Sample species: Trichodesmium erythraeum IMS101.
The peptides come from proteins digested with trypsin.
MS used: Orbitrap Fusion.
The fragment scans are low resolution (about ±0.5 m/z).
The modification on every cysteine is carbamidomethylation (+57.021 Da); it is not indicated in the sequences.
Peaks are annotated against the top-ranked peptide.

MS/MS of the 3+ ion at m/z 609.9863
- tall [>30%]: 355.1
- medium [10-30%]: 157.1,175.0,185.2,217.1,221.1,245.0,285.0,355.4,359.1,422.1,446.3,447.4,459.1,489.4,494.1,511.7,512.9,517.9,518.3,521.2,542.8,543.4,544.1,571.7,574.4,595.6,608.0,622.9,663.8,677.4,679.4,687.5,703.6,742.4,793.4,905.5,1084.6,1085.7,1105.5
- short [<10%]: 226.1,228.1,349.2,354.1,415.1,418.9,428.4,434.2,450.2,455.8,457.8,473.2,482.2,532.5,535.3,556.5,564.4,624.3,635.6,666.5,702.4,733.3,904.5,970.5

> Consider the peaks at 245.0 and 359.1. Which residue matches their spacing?
The gap equals 114.1 and corresponds to asparagine (N), which has a residue mass of 114.0.

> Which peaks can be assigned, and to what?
[(217.1, "a2+"), (245.0, "b2+"), (349.2, "y3+"), (359.1, "b3+"), (446.3, "y4+"), (542.8, "y10++"), (574.4, "y5+"), (702.4, "y6+"), (1084.6, "y10+"), (1085.7, "y10+ isotope")]

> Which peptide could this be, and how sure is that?
DENLGSQPTALQKPTTK
How sure: very high, 99%